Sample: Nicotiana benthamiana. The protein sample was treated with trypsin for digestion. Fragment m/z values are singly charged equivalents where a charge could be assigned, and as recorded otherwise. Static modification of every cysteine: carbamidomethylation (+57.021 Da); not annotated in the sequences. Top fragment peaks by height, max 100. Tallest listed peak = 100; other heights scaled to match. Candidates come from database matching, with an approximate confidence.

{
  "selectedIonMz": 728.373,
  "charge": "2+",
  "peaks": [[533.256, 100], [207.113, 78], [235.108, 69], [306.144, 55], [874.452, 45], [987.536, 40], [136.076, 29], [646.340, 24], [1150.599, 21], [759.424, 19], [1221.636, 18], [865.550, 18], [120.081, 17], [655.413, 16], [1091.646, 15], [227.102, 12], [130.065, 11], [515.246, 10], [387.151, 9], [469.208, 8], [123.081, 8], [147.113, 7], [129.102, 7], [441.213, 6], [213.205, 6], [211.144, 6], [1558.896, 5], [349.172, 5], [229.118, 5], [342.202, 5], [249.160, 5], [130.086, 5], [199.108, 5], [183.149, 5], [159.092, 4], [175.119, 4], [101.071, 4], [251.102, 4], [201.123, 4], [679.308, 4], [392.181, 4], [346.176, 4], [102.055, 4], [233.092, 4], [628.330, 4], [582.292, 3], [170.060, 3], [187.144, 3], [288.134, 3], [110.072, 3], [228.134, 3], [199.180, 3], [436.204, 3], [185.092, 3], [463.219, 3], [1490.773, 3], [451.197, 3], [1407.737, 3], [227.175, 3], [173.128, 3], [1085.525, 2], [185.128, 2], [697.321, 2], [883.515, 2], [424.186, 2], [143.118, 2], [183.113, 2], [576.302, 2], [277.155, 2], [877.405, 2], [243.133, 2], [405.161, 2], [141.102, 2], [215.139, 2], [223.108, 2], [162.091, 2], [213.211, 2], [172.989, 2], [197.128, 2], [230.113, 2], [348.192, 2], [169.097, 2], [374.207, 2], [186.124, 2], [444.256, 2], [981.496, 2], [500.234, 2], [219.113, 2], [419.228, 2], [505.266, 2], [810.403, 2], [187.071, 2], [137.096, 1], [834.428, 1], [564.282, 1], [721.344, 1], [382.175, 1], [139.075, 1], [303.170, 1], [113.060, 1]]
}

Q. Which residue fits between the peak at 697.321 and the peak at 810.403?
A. The residue matching the gap of 113.082 is leucine or isoleucine (L/I), residue mass 113.084.

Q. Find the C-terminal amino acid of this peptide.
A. K = lysine.

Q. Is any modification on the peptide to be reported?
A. The answer is no.

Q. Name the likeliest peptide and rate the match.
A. SFAYLDLLPSSDK
Match probability: 99%

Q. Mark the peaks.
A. 120.08 imm F; 129.10 y_1-H2O; 130.09 y_1-NH3; 136.08 imm Y; 147.11 y_1; 183.15 int. LP-CO; 185.09 int. PS; 199.18 int. LL-CO; 201.12 int. LD-CO; 207.11 a_2; 211.14 int. LP; 219.11 int. FA; 227.18 int. LL; 229.12 int. LD; 235.11 b_2; 249.16 int. YL-CO; 277.16 int. YL; 288.13 b_3-H2O; 306.14 b_3; 342.20 int. LDL; 348.19 int. AYL; 349.17 y_3; 382.18 int. FAY; 387.15 int. PSSD; 392.18 int. YLD; 436.20 y_4; 441.21 a_4; 451.20 b_4-H2O; 463.22 int. AYLD; 469.21 b_4; 505.27 int. YLDL; 515.25 y_5-H2O; 533.26 y_5; 564.28 b_5-H2O; 582.29 b_5; 628.33 y_6-H2O; 646.34 y_6; 679.31 b_6-H2O; 697.32 b_6; 759.42 y_7; 810.40 b_7; 874.45 y_8; 987.54 y_9; 1150.60 y_10; 1221.64 y_11

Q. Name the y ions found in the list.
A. y1, y3, y4, y5, y6, y7, y8, y9, y10 and y11.